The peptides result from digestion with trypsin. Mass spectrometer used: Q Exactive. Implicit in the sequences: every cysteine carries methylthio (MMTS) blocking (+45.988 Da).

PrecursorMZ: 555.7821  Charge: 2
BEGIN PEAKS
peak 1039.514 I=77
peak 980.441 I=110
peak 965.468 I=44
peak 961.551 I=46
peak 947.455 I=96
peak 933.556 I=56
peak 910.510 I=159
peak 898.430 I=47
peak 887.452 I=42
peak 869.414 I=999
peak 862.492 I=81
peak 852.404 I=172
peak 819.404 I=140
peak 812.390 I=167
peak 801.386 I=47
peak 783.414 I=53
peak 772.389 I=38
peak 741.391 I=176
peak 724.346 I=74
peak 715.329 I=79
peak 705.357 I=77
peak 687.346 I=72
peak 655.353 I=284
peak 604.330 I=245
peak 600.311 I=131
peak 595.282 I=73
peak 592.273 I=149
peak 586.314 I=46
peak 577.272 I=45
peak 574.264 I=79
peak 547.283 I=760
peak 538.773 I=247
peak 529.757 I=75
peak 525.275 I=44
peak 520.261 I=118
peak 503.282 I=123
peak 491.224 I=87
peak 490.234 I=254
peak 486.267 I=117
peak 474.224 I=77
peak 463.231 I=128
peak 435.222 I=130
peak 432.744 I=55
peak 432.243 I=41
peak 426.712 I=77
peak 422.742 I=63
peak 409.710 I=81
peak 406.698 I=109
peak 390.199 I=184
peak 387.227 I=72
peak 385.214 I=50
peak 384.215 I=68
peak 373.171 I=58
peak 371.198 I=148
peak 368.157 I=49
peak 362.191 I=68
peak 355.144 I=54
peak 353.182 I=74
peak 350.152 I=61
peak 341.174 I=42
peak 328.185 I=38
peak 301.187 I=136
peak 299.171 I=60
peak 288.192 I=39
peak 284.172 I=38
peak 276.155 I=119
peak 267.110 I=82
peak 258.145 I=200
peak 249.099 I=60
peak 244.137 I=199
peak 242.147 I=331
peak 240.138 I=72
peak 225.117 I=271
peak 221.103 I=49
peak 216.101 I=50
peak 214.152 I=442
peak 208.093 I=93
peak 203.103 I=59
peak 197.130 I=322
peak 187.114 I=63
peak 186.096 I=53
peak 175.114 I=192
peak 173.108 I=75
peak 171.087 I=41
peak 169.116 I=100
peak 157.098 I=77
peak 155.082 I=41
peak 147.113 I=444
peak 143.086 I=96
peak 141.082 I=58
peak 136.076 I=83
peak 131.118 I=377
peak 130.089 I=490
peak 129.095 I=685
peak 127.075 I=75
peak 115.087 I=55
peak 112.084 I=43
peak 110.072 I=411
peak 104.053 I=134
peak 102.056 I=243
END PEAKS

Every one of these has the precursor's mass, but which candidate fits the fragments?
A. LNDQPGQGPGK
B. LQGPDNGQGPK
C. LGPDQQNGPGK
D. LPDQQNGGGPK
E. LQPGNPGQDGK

B: LQGPDNGQGPK. The number of matched b and y ions is 3 for A, 10 for B, 3 for C, 2 for D and 4 for E.

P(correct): 99%
Labelled peaks: 869.414 (y9), 147.113 (y1), 214.152 (a2), 242.147 (b2), 490.234 (y10-H2O 2+), 812.390 (y8), 301.187 (y3), 600.311 (y6), 486.267 (y5), 980.441 (y10-NH3), 406.698 (y8 2+), 715.329 (y7), 299.171 (b3)